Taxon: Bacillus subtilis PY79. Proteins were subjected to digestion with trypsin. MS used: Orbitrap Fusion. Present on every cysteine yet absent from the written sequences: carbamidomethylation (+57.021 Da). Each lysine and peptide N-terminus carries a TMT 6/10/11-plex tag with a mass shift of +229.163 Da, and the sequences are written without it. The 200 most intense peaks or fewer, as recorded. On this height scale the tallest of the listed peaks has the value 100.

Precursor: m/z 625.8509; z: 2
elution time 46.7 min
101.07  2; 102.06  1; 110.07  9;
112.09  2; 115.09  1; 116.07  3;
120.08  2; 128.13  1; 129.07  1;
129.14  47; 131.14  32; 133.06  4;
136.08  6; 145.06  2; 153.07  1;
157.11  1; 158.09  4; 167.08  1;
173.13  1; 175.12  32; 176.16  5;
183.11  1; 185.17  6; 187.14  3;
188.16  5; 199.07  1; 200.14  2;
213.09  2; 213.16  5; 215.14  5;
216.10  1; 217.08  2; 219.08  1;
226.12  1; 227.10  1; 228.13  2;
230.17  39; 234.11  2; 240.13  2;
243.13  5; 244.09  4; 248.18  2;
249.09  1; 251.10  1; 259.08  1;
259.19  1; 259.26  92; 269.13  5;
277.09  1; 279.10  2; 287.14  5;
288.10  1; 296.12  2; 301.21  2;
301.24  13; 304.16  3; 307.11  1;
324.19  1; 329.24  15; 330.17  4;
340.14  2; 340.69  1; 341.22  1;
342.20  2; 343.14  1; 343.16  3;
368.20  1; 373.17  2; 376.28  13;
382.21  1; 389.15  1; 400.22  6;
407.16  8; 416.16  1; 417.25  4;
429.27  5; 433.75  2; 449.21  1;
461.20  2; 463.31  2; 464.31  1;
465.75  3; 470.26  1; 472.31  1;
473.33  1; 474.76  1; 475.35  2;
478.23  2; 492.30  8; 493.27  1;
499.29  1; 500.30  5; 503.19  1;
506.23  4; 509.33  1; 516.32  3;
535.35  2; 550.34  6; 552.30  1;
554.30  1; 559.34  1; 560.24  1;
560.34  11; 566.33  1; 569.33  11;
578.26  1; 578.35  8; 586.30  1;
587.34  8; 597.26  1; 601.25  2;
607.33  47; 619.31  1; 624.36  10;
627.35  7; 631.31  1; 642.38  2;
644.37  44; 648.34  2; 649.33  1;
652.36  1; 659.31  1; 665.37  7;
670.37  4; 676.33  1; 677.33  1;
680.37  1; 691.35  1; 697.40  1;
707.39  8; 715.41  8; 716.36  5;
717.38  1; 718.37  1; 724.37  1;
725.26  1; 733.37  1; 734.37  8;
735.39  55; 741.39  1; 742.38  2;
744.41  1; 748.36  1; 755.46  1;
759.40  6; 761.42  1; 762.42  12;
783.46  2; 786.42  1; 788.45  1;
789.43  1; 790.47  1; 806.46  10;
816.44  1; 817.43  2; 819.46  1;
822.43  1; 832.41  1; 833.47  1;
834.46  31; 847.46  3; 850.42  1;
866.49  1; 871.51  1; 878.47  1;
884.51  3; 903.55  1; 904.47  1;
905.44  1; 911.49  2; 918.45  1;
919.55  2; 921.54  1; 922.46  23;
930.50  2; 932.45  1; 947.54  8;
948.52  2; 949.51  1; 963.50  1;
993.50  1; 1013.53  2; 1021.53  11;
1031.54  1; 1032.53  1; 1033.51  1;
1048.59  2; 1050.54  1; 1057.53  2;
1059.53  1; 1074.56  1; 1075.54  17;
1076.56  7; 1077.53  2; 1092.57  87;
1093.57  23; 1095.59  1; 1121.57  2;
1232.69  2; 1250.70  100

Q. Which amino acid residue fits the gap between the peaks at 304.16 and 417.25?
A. Measured gap 113.09 versus residue mass 113.08: a match to leucine or isoleucine (L/I).

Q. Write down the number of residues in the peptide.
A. Residue count: 8.

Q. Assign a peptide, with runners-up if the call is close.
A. VYDQVLER
Confidence: firm

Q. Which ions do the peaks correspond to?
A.
* 101.07 = imm. Q
* 102.06 = imm. E
* 112.09 = imm. R-NH3
* 128.13 = reporter ion
* 129.14 = reporter ion
* 131.14 = reporter ion
* 136.08 = imm. Y
* 157.11 = y1-H2O
* 158.09 = y1-NH3
* 175.12 = y1
* 230.17 = whole tag
* 287.14 = y2-NH3
* 301.24 = a1
* 304.16 = y2
* 324.19 = internal-VLE-H2O
* 329.24 = b1
* 341.22 = internal-QVL
* 342.20 = internal-VLE
* 343.16 = internal-DQV
* 400.22 = y3-NH3
* 407.16 = internal-YDQ
* 417.25 = y3
* 470.26 = internal-QVLE
* 492.30 = b2
* 499.29 = y4-NH3
* 506.23 = internal-YDQV
* 516.32 = y4
* 607.33 = b3
* 644.37 = y5
* 707.39 = a4
* 717.38 = b4-H2O
* 718.37 = b4-NH3
* 735.39 = b4
* 741.39 = y6-H2O
* 742.38 = y6-NH3
* 759.40 = y6
* 806.46 = a5
* 816.44 = b5-H2O
* 817.43 = b5-NH3
* 834.46 = b5
* 905.44 = y7-NH3
* 919.55 = a6
* 922.46 = y7
* 947.54 = b6
* 1250.70 = parent

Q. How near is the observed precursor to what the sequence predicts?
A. Expected m/z 625.8507; deviation +0.2 ppm.

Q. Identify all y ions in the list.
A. y1, y2, y3, y4, y5, y6 and y7.

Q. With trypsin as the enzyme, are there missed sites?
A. No.

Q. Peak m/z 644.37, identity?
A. The m/z 644.37 peak is y5, meaning the last 5 residues (QVLER), charge 1+.